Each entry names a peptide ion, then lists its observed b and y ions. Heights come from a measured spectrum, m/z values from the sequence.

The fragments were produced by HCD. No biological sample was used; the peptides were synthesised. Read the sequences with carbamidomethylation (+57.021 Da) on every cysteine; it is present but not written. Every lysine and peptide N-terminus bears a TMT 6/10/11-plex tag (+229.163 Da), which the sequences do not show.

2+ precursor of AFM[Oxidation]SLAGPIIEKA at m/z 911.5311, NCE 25
mz=301.207 int=0.200 id=b1
mz=447.313 int=0.200 id=y2
mz=576.355 int=0.200 id=y3
mz=795.427 int=0.200 id=b5
mz=866.464 int=0.400 id=b6
mz=867.007 int=1.000 id=b12^2
mz=899.576 int=0.200 id=y6
mz=956.598 int=0.400 id=y7
mz=1027.635 int=0.200 id=y8

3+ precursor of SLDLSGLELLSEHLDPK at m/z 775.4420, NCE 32
mz=376.276 int=0.170 id=y1
mz=419.753 int=0.200 id=y5^2
mz=473.328 int=1.000 id=y2
mz=527.790 int=0.070 id=y7^2
mz=545.313 int=0.110 id=b3
mz=584.332 int=0.050 id=y8^2
mz=588.355 int=0.210 id=y3
mz=640.874 int=0.080 id=y9^2
mz=658.397 int=0.050 id=b4
mz=701.440 int=0.160 id=y4
mz=802.451 int=0.100 id=b6
mz=812.443 int=0.180 id=b13^2
mz=838.498 int=0.130 id=y5
mz=868.985 int=0.060 id=b14^2
mz=915.535 int=0.080 id=b7
mz=926.499 int=0.340 id=b15^2
mz=967.541 int=0.040 id=y6
mz=1044.578 int=0.240 id=b8
mz=1054.573 int=0.110 id=y7
mz=1157.661 int=0.140 id=b9
mz=1167.657 int=0.040 id=y8
mz=1270.746 int=0.070 id=b10
mz=1357.778 int=0.040 id=b11
mz=1486.820 int=0.060 id=b12

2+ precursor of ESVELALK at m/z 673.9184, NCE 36
mz=359.213 int=0.740 id=b1
mz=376.276 int=1.000 id=y1
mz=446.245 int=0.540 id=b2
mz=489.360 int=0.590 id=y2
mz=545.313 int=0.430 id=b3
mz=560.397 int=0.740 id=y3
mz=787.440 int=0.770 id=b5
mz=802.524 int=0.490 id=y5
mz=858.477 int=0.920 id=b6
mz=901.592 int=0.210 id=y6
mz=971.561 int=0.430 id=b7
mz=988.624 int=0.510 id=y7

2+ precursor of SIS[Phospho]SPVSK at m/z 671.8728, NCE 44
mz=317.202 int=1.000 id=b1
mz=376.276 int=0.540 id=y1
mz=430.286 int=0.240 id=b2
mz=463.308 int=0.630 id=y2
mz=562.376 int=0.060 id=y3
mz=659.429 int=0.380 id=y4
mz=746.461 int=0.130 id=y5

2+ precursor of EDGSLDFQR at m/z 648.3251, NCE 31
mz=175.119 int=0.350 id=y1
mz=303.178 int=0.040 id=y2
mz=359.213 int=0.140 id=b1
mz=450.246 int=1.000 id=y3
mz=474.240 int=0.410 id=b2
mz=531.261 int=0.030 id=b3
mz=565.273 int=0.030 id=y4
mz=618.293 int=0.130 id=b4
mz=678.357 int=0.020 id=y5
mz=731.377 int=0.110 id=b5
mz=765.389 int=0.020 id=y6
mz=822.410 int=0.320 id=y7
mz=846.404 int=0.880 id=b6
mz=937.437 int=0.090 id=y8
mz=993.473 int=0.120 id=b7
mz=1121.531 int=0.090 id=b8

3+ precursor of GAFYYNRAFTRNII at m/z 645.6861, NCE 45
mz=120.081 int=0.550 id=imm. F
mz=132.102 int=0.080 id=y1
mz=245.186 int=0.030 id=y2
mz=287.192 int=0.160 id=b1
mz=358.229 int=0.620 id=b2
mz=359.229 int=0.070 id=y3
mz=505.297 int=1.000 id=b3
mz=551.288 int=0.140 id=b7^2
mz=586.806 int=0.050 id=b8^2
mz=616.378 int=0.050 id=y5
mz=660.340 int=0.050 id=b9^2
mz=668.361 int=0.490 id=b4
mz=710.864 int=0.080 id=b10^2
mz=763.446 int=0.090 id=y6
mz=824.933 int=0.020 id=y13^2
mz=831.424 int=0.090 id=b5
mz=834.483 int=0.140 id=y7
mz=945.467 int=0.050 id=b6

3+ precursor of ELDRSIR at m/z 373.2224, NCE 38
mz=175.119 int=1.000 id=y1
mz=266.172 int=0.840 id=y4^2
mz=288.203 int=0.280 id=y2
mz=323.685 int=0.040 id=y5^2
mz=359.213 int=0.860 id=b1
mz=372.216 int=0.430 id=b4^2
mz=375.235 int=0.600 id=y3
mz=380.227 int=0.310 id=y6^2
mz=415.732 int=0.210 id=b5^2
mz=472.297 int=0.370 id=b2
mz=587.324 int=0.390 id=b3
mz=743.425 int=0.080 id=b4